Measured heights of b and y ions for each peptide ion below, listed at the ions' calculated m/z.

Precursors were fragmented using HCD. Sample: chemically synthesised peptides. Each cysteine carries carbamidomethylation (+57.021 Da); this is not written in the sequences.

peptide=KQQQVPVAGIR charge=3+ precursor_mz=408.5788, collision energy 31
mz 175.119 intens 242 y1
mz 193.113 intens 33 b3 2+
mz 257.161 intens 49 b2
mz 288.203 intens 13 y2
mz 306.695 intens 143 y6 2+
mz 345.224 intens 138 y3
mz 356.229 intens 13 y7 2+
mz 416.262 intens 582 y4
mz 484.288 intens 13 y9 2+
mz 513.278 intens 259 b4
mz 515.330 intens 268 y5
mz 612.383 intens 999 y6

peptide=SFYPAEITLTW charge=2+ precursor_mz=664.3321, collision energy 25
mz 205.097 intens 999 y1
mz 235.108 intens 394 b2
mz 306.145 intens 985 y2
mz 398.171 intens 181 b3
mz 520.277 intens 193 y4
mz 695.304 intens 327 b6
mz 808.388 intens 145 b7
mz 930.493 intens 304 y8
mz 1022.519 intens 189 b9
mz 1123.567 intens 142 b10

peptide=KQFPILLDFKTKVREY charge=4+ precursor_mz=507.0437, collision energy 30
mz 182.081 intens 55 y1
mz 251.145 intens 48 b4 2+
mz 257.161 intens 11 b2
mz 283.650 intens 2 y4 2+
mz 307.687 intens 16 b5 2+
mz 357.538 intens 16 y8 3+
mz 364.229 intens 18 b6 2+
mz 395.880 intens 8 y9 3+
mz 398.222 intens 6 y6 2+
mz 404.229 intens 291 b3
mz 433.575 intens 102 y10 3+
mz 462.269 intens 58 y7 2+
mz 467.225 intens 34 y3
mz 471.270 intens 79 y11 3+
mz 501.282 intens 412 b4
mz 535.803 intens 328 y8 2+
mz 541.315 intens 29 y13 3+
mz 566.293 intens 45 y4
mz 590.338 intens 12 y14 3+
mz 593.317 intens 616 y9 2+
mz 614.366 intens 475 b5
mz 615.365 intens 160 b15 3+
mz 615.866 intens 16 b10 2+
mz 649.859 intens 999 y10 2+
mz 694.388 intens 41 y5
mz 706.401 intens 840 y11 2+
mz 727.450 intens 137 b6
mz 762.943 intens 40 y12 2+
mz 795.436 intens 109 y6
mz 811.469 intens 14 y13 2+
mz 840.534 intens 2 b7
mz 923.531 intens 21 y7
mz 1070.599 intens 11 y8
mz 1185.626 intens 11 y9

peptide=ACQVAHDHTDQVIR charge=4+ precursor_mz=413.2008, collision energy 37
mz 175.119 intens 941 y1
mz 232.075 intens 216 b2
mz 288.203 intens 667 y2
mz 290.159 intens 39 y7 3+
mz 360.134 intens 94 b3
mz 387.271 intens 516 y3
mz 434.735 intens 97 y7 2+
mz 459.202 intens 59 b4
mz 492.249 intens 95 y8 2+
mz 515.330 intens 999 y4
mz 560.778 intens 258 y9 2+
mz 568.233 intens 20 b10 2+
mz 596.297 intens 152 y10 2+
mz 630.357 intens 536 y5
mz 645.831 intens 60 y11 2+
mz 731.405 intens 614 y6
mz 868.464 intens 560 y7
mz 983.490 intens 374 y8
mz 1120.549 intens 17 y9

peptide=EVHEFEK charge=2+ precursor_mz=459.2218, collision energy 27
mz 147.113 intens 629 y1
mz 229.118 intens 54 b2
mz 276.155 intens 209 y2
mz 345.166 intens 999 y5 2+
mz 366.177 intens 82 b3
mz 394.701 intens 93 y6 2+
mz 423.224 intens 520 y3
mz 495.220 intens 63 b4
mz 552.266 intens 287 y4
mz 689.325 intens 495 y5
mz 771.331 intens 200 b6
mz 788.394 intens 61 y6

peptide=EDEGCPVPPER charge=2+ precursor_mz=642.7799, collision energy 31
mz 175.119 intens 65 y1
mz 245.077 intens 72 b2
mz 304.162 intens 6 y2
mz 347.698 intens 15 y6 2+
mz 374.119 intens 35 b3
mz 401.214 intens 65 y3
mz 427.713 intens 34 y7 2+
mz 431.141 intens 20 b4
mz 498.267 intens 949 y4
mz 591.172 intens 45 b5
mz 597.336 intens 36 y5
mz 688.224 intens 16 b6
mz 694.388 intens 999 y6
mz 787.293 intens 27 b7
mz 854.419 intens 57 y7
mz 911.440 intens 134 y8
mz 1040.483 intens 34 y9

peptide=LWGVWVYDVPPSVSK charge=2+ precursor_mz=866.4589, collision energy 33
mz 147.113 intens 9 y1
mz 234.145 intens 37 y2
mz 300.171 intens 208 b2
mz 333.213 intens 13 y3
mz 357.192 intens 287 b3
mz 420.245 intens 15 y4
mz 456.261 intens 76 b4
mz 517.298 intens 64 y5
mz 614.351 intens 999 y6
mz 642.340 intens 59 b5
mz 713.419 intens 174 y7
mz 741.408 intens 35 b6
mz 828.446 intens 70 y8
mz 904.472 intens 9 b7
mz 991.509 intens 232 y9
mz 1019.499 intens 8 b8
mz 1090.578 intens 108 y10
mz 1118.567 intens 7 b9
mz 1276.657 intens 132 y11
mz 1375.726 intens 4 y12
mz 1432.747 intens 38 y13

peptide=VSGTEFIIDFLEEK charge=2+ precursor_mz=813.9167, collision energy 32
mz 147.113 intens 121 y1
mz 187.108 intens 254 b2
mz 276.155 intens 266 y2
mz 345.177 intens 106 b4
mz 405.198 intens 237 y3
mz 518.282 intens 360 y4
mz 665.350 intens 592 y5
mz 780.377 intens 646 y6
mz 893.461 intens 999 y7
mz 1006.546 intens 662 y8
mz 1153.614 intens 614 y9
mz 1282.656 intens 261 y10
mz 1383.704 intens 133 y11
mz 1440.726 intens 143 y12
mz 1527.758 intens 120 y13

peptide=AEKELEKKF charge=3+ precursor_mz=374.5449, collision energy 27
mz 166.086 intens 190 y1
mz 201.087 intens 209 b2
mz 211.642 intens 63 y3 2+
mz 229.616 intens 10 b4 2+
mz 276.163 intens 12 y4 2+
mz 294.181 intens 250 y2
mz 329.182 intens 48 b3
mz 332.705 intens 136 y5 2+
mz 350.679 intens 6 b6 2+
mz 397.226 intens 36 y6 2+
mz 422.276 intens 236 y3
mz 458.225 intens 194 b4
mz 461.274 intens 999 y7 2+
mz 478.774 intens 146 b8 2+
mz 525.795 intens 777 y8 2+
mz 551.319 intens 167 y4
mz 571.309 intens 60 b5
mz 664.403 intens 145 y5
mz 700.351 intens 55 b6
mz 793.445 intens 206 y6
mz 828.446 intens 31 b7